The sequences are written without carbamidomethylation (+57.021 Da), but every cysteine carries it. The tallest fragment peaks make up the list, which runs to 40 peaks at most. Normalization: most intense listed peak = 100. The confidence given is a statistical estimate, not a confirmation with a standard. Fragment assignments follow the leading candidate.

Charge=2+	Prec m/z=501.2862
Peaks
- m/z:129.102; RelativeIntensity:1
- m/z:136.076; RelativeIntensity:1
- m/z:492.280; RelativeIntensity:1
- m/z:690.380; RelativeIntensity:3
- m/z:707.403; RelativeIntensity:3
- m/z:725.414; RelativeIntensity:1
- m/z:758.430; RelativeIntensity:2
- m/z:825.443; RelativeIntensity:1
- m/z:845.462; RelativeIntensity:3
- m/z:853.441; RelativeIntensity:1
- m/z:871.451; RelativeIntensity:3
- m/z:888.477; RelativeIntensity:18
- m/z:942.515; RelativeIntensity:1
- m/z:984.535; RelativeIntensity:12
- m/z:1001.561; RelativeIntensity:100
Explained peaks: 136.076 = immonium Y; 492.280 = p-H2O++; 690.380 = b6-NH3; 707.403 = b6; 758.430 = y6; 845.462 = y7; 853.441 = b7-NH3; 1001.561 = p
Sequence: RSHLGRYL 0.90
Formula: C44H72N16O11
Theoretical neutral mass: 1000.5566 Da
Error: +1.2 ppm
Matched intensity: 75%
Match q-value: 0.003
From protein: Fascin (FSCN1, Q16658)
Position in protein: 63-70
Order taken from the database: H3-R6, Y7-L8

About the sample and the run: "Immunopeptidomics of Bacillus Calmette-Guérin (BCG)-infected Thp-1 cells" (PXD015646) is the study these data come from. Sample details: organism: Homo sapiens infected with Mycobacterium bovis BCG; strain: THP-1; material: macrophage-like cells (PMA-differentiated); treatment: infection with BCG-GFP; extract: HLA class I-bound peptides (W6/32 immunoprecipitation); fraction: pooled even HPLC fractions. Data were acquired on peptides that had not been treated with a protease. The spectra were recorded on Orbitrap Fusion Lumos.